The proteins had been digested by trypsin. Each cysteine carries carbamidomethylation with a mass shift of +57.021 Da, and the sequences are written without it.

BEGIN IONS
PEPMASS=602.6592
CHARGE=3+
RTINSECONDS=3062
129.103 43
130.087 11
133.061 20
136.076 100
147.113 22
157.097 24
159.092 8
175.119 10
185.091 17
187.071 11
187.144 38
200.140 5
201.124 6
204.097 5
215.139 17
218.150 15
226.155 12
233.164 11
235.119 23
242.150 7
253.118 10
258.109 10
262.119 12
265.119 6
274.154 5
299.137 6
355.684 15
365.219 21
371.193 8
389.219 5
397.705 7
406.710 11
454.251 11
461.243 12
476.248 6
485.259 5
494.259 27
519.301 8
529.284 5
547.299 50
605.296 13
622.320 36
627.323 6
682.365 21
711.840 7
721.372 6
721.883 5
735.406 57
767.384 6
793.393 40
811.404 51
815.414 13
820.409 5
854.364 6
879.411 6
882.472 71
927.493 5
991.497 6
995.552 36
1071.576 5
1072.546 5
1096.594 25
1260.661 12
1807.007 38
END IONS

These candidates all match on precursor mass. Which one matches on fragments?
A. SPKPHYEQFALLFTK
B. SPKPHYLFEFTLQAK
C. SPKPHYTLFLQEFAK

Option C, SPKPHYTLFLQEFAK. The counts of b and y ions that match are 7 for A, 8 for B and 17 for C.

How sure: 0.99
Interpreted peaks: 136.076 imm(Y); 882.472 y7; 735.406 y6; 811.404 b7; 547.299 b5; 129.103 y1-H2O; 793.393 b7-H2O; 187.144 internal TL-CO; 622.320 y5; 995.552 y8; 494.259 y4; 1096.594 y9; 157.097 b3^2; 235.119 internal PH; 147.113 y1; 365.219 y3; 215.139 internal TL; 185.091 b2; 218.150 y2; 355.684 b6^2; 605.296 y5-NH3; 226.155 internal PK; 130.087 y1-NH3; 258.109 internal QE; 371.193 internal LQE; 519.301 a5; 242.150 internal LQ; 201.124 y2-NH3; 476.248 y4-H2O; 721.372 b12^2; 265.119 internal YT; 1071.576 b9; 389.219 internal FLQ; 529.284 b5-H2O; 200.140 y2-H2O; 274.154 b5^2